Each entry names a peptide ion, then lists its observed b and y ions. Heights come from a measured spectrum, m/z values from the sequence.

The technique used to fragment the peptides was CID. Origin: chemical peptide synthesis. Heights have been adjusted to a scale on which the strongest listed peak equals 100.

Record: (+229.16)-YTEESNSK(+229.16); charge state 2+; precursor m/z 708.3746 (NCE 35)
376.276 12.9 y1
393.234 12.9 b1
461.738 2.9 y6++
463.308 10.0 y2
494.281 7.1 b2
512.261 2.9 y7++
577.351 15.7 y3
623.324 20.0 b3
664.383 100.0 y4
752.366 18.6 b4
793.425 15.7 y5
839.398 5.7 b5
922.468 11.4 y6
953.441 4.3 b6
1023.516 27.1 y7
1040.473 5.7 b7

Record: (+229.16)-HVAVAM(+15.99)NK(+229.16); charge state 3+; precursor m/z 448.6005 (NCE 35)
233.652 2.0 b2++
245.663 1.0 y2++
269.171 9.0 b3++
319.181 59.0 y3++
354.699 90.0 y4++
367.229 3.0 b1
376.276 18.0 y1
404.233 20.0 y5++
427.741 100.0 b6++
466.298 3.0 b2
484.763 22.0 b7++
489.286 4.0 y7++
490.319 46.0 y2
537.335 23.0 b3
636.403 31.0 b4
637.354 29.0 y3
707.440 15.0 b5
708.391 13.0 y4

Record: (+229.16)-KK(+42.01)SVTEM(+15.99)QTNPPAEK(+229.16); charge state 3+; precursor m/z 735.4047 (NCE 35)
337.208 7.0 y4++
358.265 2.0 b1
376.276 16.0 y1
385.734 65.0 y5++
408.263 1.0 b5++
442.756 7.0 y6++
472.784 2.0 b6++
493.279 2.0 y7++
505.318 13.0 y2
528.371 4.0 b2
546.302 4.0 b7++
557.309 3.0 y8++
576.355 7.0 y3
610.331 11.0 b8++
615.403 4.0 b3
630.826 5.0 y9++
660.855 17.0 b9++
673.408 29.0 y4
695.348 10.0 y10++
714.471 52.0 b4
717.877 90.0 b10++
745.872 1.0 y11++
766.403 8.0 b11++
770.461 100.0 y5
795.406 2.0 y12++
814.929 2.0 b12++
815.519 3.0 b5
838.922 1.0 y13++
850.448 6.0 b13++
884.504 17.0 y6
914.969 9.0 b14++
923.975 11.0 y14++
944.561 6.0 b6
985.552 4.0 y7
1091.597 3.0 b7
1113.610 1.0 y8
1219.655 2.0 b8
1320.703 3.0 b9
1434.746 14.0 b10

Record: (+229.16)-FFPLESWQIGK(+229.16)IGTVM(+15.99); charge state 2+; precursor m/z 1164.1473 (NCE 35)
377.239 12.9 b1
524.307 25.8 b2
734.444 12.9 b4
797.429 6.5 y12++
863.486 29.0 b5
893.533 9.7 y6
896.514 61.3 b11++
902.497 12.9 y14++
950.518 29.0 b6
953.056 70.9 b12++
976.032 19.4 y15++
981.566 19.4 b13++
1032.090 41.9 b14++
1063.638 16.1 y8
1081.624 100.0 b15++
1136.598 25.8 b7
1191.697 3.2 y9
1264.656 16.1 b8
1377.776 22.6 y10
1434.762 3.2 b10
1464.808 12.9 y11
1593.851 6.5 y12
1792.020 6.5 b11
1803.988 16.1 y14

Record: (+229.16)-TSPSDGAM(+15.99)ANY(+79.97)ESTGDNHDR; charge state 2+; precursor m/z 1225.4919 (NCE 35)
418.250 9.0 b2
541.248 33.0 y4
656.275 2.0 y5
713.296 4.0 y6
717.362 100.0 b5
774.383 1.0 b6
814.344 2.0 y7
845.420 6.0 b7
901.376 8.0 y8
992.456 3.0 b8
1016.871 6.0 y18++
1030.418 3.0 y9
1060.387 3.0 y19++
1063.493 3.0 b9
1080.923 2.0 b18++
1138.436 6.0 b19++
1177.536 24.0 b10
1273.448 2.0 y10
1387.491 2.0 y11
1420.565 2.0 b11
1458.528 5.0 y12
1549.608 6.0 b12
1605.564 5.0 y13
1636.640 5.0 b13
1733.622 45.0 y15
1909.736 16.0 b16
1935.681 3.0 y17

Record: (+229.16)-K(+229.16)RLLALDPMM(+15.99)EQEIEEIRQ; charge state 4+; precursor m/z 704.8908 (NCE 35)
303.178 10.0 y2
416.262 5.0 y3
423.620 4.0 b7+++
455.971 1.0 b8+++
545.304 7.0 y4
548.663 3.0 b10+++
587.428 1.0 b1
591.677 7.0 b11+++
634.363 10.0 b12+++
634.926 32.0 b7++
660.809 1.0 y10++
674.347 15.0 y5
677.378 59.0 b13+++
683.453 4.0 b8++
715.072 7.0 b14+++
758.086 27.0 b15+++
774.855 3.0 y12++
787.431 8.0 y6
801.101 46.0 b16+++
822.491 3.0 b10++
838.795 75.0 b17+++
856.613 1.0 b3
887.012 10.0 b11++
890.829 100.0 b18+++
916.473 5.0 y7
951.041 4.0 b12++
1015.563 9.0 b13++
1044.532 3.0 y8
1201.147 2.0 b16++

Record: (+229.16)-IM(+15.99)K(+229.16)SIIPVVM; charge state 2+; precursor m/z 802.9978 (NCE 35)
249.127 2.0 y2
343.254 4.0 b1
445.248 13.0 y4
490.290 1.0 b2
524.335 31.0 b5++
558.332 8.0 y5
580.878 100.0 b6++
629.404 8.0 b7++
671.416 32.0 y6
678.938 51.0 b8++
728.472 59.0 b9++
758.448 2.0 y7
847.548 1.0 b3
934.580 2.0 b4
1047.664 8.0 b5
1115.706 1.0 y8
1160.748 40.0 b6
1262.741 2.0 y9

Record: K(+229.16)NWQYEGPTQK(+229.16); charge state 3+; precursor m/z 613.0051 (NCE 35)
252.671 2.0 y2++
303.195 3.0 y3++
329.697 7.0 b3++
351.721 90.0 y4++
376.276 85.0 y1
380.232 86.0 y5++
393.727 18.0 b4++
444.753 37.0 y6++
472.308 25.0 b2
475.258 65.0 b5++
504.334 43.0 y2
526.285 46.0 y7++
539.780 70.0 b6++
568.290 91.0 b7++
590.314 22.0 y8++
605.382 11.0 y3
616.817 2.0 b8++
658.387 26.0 b3
667.341 30.0 b9++
683.354 10.0 y9++
702.435 79.0 y4
731.370 75.0 b10++
740.375 2.0 y10++
759.456 100.0 y5
786.446 46.0 b4
888.499 32.0 y6
949.509 26.0 b5
1051.562 17.0 y7
1078.552 52.0 b6
1135.573 38.0 b7

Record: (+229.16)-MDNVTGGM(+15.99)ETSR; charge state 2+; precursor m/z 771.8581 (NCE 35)
262.151 4.0 y2
361.211 12.0 b1
363.199 15.0 y3
476.238 100.0 b2
477.221 28.0 y9++
492.241 6.0 y4
590.281 20.0 b3
591.756 8.0 y11++
639.277 1.0 y5
689.349 26.0 b4
753.320 10.0 y7
790.397 25.0 b5
847.418 7.0 b6
854.367 13.0 y8
904.440 6.0 b7
953.436 5.0 y9
1051.475 8.0 b8
1067.479 48.0 y10
1180.518 9.0 b9
1182.505 9.0 y11
1281.565 3.0 b10
1368.597 4.0 b11